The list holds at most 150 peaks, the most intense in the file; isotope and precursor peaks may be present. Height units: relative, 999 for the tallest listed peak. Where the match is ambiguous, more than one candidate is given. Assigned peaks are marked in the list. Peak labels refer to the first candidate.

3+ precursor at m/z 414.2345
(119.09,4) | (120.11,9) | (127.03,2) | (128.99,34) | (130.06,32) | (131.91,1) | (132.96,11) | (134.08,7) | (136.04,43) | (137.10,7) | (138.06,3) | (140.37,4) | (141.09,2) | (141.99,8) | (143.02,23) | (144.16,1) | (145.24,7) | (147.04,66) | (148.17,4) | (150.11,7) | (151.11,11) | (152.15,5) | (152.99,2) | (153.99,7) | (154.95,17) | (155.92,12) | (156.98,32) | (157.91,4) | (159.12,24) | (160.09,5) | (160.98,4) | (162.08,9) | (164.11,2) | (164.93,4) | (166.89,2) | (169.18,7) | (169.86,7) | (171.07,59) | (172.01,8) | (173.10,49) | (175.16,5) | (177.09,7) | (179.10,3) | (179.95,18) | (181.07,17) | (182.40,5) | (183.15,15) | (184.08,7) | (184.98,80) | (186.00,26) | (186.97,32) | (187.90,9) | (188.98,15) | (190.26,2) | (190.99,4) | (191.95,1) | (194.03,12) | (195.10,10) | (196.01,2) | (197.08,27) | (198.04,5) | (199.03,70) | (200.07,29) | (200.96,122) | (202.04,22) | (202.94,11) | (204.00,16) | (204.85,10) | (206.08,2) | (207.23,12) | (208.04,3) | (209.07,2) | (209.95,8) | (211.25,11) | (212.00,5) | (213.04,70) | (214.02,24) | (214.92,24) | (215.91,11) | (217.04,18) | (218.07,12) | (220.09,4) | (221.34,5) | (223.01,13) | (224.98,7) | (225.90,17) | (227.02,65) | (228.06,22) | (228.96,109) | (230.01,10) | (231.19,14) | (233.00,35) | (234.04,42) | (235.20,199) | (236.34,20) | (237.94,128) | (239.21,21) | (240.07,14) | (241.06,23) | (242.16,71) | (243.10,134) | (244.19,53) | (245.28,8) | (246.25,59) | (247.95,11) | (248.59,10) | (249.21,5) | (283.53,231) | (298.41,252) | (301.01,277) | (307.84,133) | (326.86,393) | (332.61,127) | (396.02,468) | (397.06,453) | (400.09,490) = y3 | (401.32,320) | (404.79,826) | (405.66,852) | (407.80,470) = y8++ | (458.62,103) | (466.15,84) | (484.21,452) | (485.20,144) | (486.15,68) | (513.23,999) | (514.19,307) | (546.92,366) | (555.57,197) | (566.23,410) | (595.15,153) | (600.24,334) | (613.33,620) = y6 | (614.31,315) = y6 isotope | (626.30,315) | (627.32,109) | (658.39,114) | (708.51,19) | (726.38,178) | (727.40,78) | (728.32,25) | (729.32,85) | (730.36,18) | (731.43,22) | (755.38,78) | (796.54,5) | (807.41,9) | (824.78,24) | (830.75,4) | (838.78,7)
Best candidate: IPESSNVGGSR[Label:13C(6)]K[Label:2H(4)]
Estimated probability: 65%
Not ruled out: KAGQELRFYK at M+1, probability 15%
Different peptides fit this precursor.
Observed mass: 1239.682 Da

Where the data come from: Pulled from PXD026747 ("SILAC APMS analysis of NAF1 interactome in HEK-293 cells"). The sample is from Homo sapiens. Experimental condition: strain: Flp-In T-REx 293; material: cells; time: 3 h induction. Enzymatic digestion was performed using trypsin. The spectra were recorded on LTQ Orbitrap Elite. The fragment scans are low resolution (about ±0.5 m/z).